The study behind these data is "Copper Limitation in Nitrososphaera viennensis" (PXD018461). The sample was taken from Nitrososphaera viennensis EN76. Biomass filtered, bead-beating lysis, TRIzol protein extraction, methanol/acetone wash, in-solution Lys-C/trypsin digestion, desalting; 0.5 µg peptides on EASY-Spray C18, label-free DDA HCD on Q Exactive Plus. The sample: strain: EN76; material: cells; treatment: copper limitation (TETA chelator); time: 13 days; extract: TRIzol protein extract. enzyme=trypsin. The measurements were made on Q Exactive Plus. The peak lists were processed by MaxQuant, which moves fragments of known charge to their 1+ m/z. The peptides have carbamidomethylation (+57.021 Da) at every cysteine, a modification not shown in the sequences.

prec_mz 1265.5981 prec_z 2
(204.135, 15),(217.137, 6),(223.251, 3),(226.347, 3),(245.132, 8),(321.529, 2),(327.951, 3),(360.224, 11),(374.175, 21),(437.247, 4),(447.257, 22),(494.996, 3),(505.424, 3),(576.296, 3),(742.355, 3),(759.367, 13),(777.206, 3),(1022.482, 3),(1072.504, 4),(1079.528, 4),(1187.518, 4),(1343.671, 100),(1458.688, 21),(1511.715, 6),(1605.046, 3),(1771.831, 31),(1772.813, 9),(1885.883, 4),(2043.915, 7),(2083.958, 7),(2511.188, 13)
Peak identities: 204.135 y(2), 360.224 y(4), 447.257 y(5), 576.296 y(6), 1343.671 y(12), 1458.688 y(13), 1771.831 y(16), 1885.883 y(17), 2043.915 y(19), 1022.482 y(19) 2+, 245.132 b(2), 374.175 b(3), 759.367 b(7), 1072.504 b(10), 1187.518 b(11), 1511.715 b(14), 2083.958 b(18), 742.355 b(7)-NH3, 217.137 a(2)
Best candidate: LMELGTNPTDDPARWEQESGVGK
How sure: 0.99
Runners-up: n/a
Mods: none
Share of listed intensity explained: 85%
Bonds covered: 12 of 22
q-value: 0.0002
From protein: Putative ferritin, Dps family protein (dps5, A0A060HW00)
Protein positions: 70-92
Order taken from the database: L1-M2, G5-T6, P8-D10, P12-R14, W15-Q17, G20-V21, G22-K23